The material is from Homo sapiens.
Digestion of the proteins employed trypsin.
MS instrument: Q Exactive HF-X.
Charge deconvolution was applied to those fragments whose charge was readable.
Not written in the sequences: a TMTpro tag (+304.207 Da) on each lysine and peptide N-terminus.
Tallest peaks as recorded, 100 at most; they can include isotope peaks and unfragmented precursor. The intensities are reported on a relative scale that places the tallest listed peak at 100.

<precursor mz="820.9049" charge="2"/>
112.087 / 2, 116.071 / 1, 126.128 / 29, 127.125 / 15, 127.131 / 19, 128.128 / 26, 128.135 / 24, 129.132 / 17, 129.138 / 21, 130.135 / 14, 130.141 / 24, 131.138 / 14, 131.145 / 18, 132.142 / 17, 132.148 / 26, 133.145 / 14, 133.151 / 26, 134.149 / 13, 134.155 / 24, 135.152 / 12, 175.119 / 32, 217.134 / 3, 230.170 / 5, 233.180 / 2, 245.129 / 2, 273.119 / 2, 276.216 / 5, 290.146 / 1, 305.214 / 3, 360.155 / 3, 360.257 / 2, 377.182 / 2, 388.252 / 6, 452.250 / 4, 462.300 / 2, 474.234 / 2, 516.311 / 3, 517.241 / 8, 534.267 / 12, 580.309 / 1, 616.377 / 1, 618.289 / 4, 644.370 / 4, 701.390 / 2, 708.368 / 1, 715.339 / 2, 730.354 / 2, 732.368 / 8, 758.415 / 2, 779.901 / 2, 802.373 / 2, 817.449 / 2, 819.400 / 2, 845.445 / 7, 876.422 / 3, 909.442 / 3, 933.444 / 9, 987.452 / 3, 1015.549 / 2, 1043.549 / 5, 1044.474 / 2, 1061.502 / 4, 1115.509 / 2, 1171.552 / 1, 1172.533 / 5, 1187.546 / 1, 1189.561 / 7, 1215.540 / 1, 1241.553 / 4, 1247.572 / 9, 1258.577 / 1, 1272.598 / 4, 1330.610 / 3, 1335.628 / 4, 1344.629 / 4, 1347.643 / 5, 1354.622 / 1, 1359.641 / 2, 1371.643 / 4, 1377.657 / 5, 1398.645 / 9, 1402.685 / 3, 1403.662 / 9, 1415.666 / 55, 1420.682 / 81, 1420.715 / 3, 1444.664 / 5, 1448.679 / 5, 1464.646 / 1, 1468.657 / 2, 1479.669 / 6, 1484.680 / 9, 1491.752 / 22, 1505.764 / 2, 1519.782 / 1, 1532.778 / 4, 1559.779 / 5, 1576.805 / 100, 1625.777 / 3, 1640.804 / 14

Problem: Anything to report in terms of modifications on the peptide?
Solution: Yes, this peptide has oxidation on M1.

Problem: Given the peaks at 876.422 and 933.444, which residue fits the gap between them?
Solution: The spacing of 57.022 matches glycine (G), whose residue mass is 57.021.

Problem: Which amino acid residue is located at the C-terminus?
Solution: R = arginine.

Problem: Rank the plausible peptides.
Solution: M(+15.99)QQGGSPTPFDR
Confidence: near certain

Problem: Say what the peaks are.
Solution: imm(R-NH3) (112.087) | reporter (126.128) | reporter (127.125) | reporter (127.131) | reporter (128.128) | reporter (128.135) | reporter (129.132) | reporter (129.138) | reporter (130.135) | reporter (130.141) | reporter (131.138) | reporter (131.145) | reporter (132.142) | reporter (132.148) | reporter (133.145) | reporter (133.151) | reporter (134.149) | reporter (134.155) | reporter (135.152) | y1 (175.119) | y2-NH3 (273.119) | y2 (290.146) | cleaved tag (305.214) | internal PFD (360.155) | b1 (452.250) | b2-CH4SO (516.311) | y4-NH3 (517.241) | y4 (534.267) | b2 (580.309) | y5-NH3 (618.289) | b3-CH4SO (644.370) | b4-CH4SO (701.390) | b3 (708.368) | y6-NH3 (715.339) | y6 (732.368) | b5-CH4SO (758.415) | y7-NH3 (802.373) | b6-CH4SO (845.445) | y8 (876.422) | b6 (909.442) | y9 (933.444) | b8-CH4SO (1043.549) | y10-NH3 (1044.474) | y10 (1061.502) | y11-H2O (1171.552) | y11-NH3 (1172.533) | y11 (1189.561) | b11-CH4SO (1402.685) | b11-H2O (1448.679) | parent (1640.804)

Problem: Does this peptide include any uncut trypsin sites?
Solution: Count: 0.

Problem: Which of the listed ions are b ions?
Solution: b1, b2, b3 and b6.

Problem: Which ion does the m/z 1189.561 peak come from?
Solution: The signal at m/z 1189.561 corresponds to y11, namely the last 11 residues (QQGGSPTPFDR), charge 1+.

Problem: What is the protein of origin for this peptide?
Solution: ATP-dependent 6-phosphofructokinase, muscle type (PFKM, P08237), residues 662 to 673.